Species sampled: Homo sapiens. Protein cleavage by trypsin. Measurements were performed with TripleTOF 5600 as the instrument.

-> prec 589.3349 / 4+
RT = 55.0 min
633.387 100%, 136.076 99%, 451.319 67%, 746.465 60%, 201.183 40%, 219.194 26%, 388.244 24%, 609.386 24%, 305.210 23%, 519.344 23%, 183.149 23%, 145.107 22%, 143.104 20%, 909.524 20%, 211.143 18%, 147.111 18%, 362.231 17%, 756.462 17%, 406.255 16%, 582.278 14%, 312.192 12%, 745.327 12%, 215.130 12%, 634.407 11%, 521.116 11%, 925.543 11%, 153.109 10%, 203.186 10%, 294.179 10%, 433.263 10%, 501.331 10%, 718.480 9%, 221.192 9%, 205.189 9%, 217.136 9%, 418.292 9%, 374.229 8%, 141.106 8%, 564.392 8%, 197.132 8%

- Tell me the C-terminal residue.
  Lysine, written K.

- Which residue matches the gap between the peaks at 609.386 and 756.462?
  Observed 147.076, residue mass 147.068, matched to phenylalanine (F).

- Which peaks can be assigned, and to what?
  136.076  Y immonium
183.149  internal PL-CO
211.143  internal PL
294.179  internal PLT-H2O
305.210  whole tag
312.192  internal PLT
406.255  b1
451.319  y1
501.331  b2-H2O
519.344  b2
609.386  y3
633.387  b3
718.480  a4
746.465  b4
756.462  y4
909.524  b5

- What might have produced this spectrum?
  [+304.2054]-TINLYPLTNYTFGTK[+304.2054] (confidence 0.99)

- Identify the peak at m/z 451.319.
  m/z 451.319 corresponds to y1, i.e. the last residue (K), charge 1+.